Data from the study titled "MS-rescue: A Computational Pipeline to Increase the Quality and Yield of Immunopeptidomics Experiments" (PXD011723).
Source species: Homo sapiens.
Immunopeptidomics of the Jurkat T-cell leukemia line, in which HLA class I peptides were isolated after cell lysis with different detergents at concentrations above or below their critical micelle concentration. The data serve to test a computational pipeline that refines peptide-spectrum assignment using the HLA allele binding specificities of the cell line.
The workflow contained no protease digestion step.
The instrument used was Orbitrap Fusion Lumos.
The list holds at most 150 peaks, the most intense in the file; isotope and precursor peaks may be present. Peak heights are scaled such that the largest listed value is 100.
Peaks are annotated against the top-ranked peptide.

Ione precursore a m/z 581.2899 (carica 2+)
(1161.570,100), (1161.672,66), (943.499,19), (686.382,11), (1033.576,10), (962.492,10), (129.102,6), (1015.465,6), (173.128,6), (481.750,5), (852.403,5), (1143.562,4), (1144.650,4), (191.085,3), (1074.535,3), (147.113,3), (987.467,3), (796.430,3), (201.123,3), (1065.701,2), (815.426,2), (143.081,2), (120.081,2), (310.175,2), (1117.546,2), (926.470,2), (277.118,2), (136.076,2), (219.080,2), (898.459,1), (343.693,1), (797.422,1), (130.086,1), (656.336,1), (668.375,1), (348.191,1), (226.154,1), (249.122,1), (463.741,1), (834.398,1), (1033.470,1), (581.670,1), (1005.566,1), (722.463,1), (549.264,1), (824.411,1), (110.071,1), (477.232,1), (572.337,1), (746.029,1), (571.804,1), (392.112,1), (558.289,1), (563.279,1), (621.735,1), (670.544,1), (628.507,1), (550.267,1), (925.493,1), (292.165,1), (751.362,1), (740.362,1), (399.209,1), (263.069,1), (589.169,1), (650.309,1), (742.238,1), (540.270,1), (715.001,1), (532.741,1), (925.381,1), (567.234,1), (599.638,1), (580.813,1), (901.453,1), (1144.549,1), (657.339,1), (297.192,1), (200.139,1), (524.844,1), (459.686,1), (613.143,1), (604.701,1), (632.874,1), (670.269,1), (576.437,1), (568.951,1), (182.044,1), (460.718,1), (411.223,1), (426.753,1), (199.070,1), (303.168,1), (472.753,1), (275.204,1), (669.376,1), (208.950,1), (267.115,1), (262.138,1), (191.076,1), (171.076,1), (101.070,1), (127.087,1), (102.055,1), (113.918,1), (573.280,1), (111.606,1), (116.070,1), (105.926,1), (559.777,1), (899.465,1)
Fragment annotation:
imm. Q: 101.070
imm. F: 120.081
y1-H2O: 129.102
y1-NH3: 130.086
imm. Y: 136.076
y1: 147.113
a2: 191.085
b2: 219.080
y2-H2O: 292.165
y2: 310.175
y3: 411.223
y7-NH3^2: 463.741
b5: 650.309
y5: 668.375
y5 13C: 669.376
b6: 751.362
y6: 796.430
a7: 824.411
b7-H2O: 834.398
b7: 852.403
y7-H2O: 925.493
y7-NH3: 926.470
y7: 943.499
a8: 987.467
b8: 1015.465
y8: 1074.535
prec: 1161.570
Proposed sequence: SMFQRTTYK
How sure: almost certain
Modified residues: none; Elemental formula: C51H80N14O15S; Theoretical neutral mass: 1160.5648 Da; Error: +0.4 ppm; Explained intensity: 51%; Cleavages seen: 8 of 8; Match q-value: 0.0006; From protein: Eukaryotic translation initiation factor 3 subunit L (EIF3L, Q9Y262); Protein positions: 348-356; Protein's organism: Homo sapiens; Observed mass: 1160.565 Da; Order not fixed by the main ion series: none